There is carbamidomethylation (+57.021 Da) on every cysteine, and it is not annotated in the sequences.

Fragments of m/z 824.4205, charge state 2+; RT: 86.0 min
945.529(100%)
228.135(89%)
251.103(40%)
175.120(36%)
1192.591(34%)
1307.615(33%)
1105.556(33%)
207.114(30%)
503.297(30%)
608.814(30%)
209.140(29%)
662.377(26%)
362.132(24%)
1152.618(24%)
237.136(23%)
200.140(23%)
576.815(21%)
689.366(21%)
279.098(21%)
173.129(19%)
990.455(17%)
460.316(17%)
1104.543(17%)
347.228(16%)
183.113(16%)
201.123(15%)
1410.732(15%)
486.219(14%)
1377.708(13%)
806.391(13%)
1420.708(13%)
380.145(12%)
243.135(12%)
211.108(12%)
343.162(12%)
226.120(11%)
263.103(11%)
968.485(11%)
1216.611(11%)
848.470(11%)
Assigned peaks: 173.129 -> int IS-CO; 183.113 -> int IS-H2O; 200.140 -> a2+; 201.123 -> int IS; 211.108 -> b2-NH3+; 228.135 -> b2+; 343.162 -> int NLD; 347.228 -> y3+; 460.316 -> y4+; 486.219 -> int PSVSD; 662.377 -> y6+; 848.470 -> y8+; 945.529 -> y9+; 1105.556 -> y10+; 1192.591 -> y11+; 1307.615 -> y12+; 1420.708 -> y13+
Possible identities:
* INLDSCPSVSDISLK (secure, 99%)
PTMs: only the fixed ones
Molecular formula: C69H118N18O26S
Bond coverage: 9 of 14
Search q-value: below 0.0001
Order taken from the database: I1-N2, S8-V9, S10-D11, S13-K15

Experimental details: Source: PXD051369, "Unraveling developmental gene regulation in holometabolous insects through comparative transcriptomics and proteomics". Species of origin: Bombyx mori. The sample: material: whole animal; time: pupa, day 3 post-pupation; stage: pupa. Enzymatic digestion was performed using trypsin. The spectra come from Orbitrap Exploris 480, and fragmentation was by HCD.